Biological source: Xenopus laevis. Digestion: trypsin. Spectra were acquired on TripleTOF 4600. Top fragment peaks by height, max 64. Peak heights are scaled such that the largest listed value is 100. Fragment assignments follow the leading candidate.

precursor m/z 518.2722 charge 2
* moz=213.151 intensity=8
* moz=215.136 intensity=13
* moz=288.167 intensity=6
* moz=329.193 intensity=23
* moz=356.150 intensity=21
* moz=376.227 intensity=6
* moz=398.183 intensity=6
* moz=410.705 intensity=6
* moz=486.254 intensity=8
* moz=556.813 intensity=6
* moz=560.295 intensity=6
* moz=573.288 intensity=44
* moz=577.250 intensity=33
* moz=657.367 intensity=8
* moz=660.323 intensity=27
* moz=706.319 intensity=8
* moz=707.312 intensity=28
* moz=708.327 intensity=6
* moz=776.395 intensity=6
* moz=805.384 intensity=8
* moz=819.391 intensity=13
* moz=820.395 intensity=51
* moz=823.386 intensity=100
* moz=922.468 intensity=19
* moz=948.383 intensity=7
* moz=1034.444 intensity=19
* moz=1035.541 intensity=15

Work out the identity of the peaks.
y(5) (573.288), y(6) (660.323), y(7) (823.386), y(8) (922.468), b(3) (376.227), y(7)-H2O (805.384), precursor (1035.541)

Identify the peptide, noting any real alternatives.
IVYSPEEAK [99%]

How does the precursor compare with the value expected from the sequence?
Error in ppm: +1.4 (calculated m/z 518.2715).

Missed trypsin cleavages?
Zero missed sites.

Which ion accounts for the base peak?
m/z 823.386 is identified as y(7), representing the last 7 residues (YSPEEAK), charge 1+.

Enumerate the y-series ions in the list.
y5, y6, y7 and y8.